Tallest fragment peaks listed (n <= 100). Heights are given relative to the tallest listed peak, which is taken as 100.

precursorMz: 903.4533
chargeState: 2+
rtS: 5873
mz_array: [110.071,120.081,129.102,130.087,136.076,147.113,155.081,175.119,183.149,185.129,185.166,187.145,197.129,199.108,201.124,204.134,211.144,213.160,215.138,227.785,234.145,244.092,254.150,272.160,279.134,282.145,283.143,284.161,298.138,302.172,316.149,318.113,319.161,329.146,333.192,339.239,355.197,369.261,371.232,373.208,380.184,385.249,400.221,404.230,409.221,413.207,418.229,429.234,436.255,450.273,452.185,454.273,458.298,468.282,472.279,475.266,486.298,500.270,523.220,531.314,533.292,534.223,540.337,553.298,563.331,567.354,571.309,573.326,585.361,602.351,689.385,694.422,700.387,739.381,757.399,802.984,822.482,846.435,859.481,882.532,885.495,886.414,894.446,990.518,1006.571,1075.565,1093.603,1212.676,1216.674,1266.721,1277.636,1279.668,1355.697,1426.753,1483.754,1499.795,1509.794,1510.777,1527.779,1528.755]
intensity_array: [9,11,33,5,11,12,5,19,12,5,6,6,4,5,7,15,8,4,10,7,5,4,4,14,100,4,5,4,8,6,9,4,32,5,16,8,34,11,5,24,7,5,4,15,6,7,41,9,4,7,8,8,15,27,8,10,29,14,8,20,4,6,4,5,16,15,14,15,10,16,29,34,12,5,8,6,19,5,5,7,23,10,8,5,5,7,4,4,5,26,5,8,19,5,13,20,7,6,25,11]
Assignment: VIRPLDQPSSFDATPY [0.99]
Modifications: none
Molecular formula: C82H124N20O26
Intensity explained: 26%
Protein: Cullin-associated NEDD8-dissociated protein 1 (Cand1, Q6ZQ38)
Position in protein: 549-564
Organism: Mus musculus
Stretches of unproven order: V1-I2, P4-D6, P8-S9, F11-D12, P15-Y16
Assigned peaks: 120.081 -> F immonium, 136.076 -> Y immonium, 185.166 -> a2, 213.160 -> b2, 279.134 -> y2, 369.261 -> b3, 380.184 -> y3, 534.223 -> int PSSFD, 694.422 -> b6, 822.482 -> b7, 894.446 -> precursor-H2O^2, 1006.571 -> b9, 1093.603 -> b10, 1355.697 -> b12, 1426.753 -> b13, 1499.795 -> a14, 1509.794 -> b14-H2O, 1510.777 -> b14-NH3, 1527.779 -> b14

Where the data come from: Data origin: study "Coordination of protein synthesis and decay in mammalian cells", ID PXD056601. Species sampled: Mus musculus. Enzyme used for proteolysis: trypsin. Instrument used: Orbitrap Exploris 480. Fragmentation used: HCD.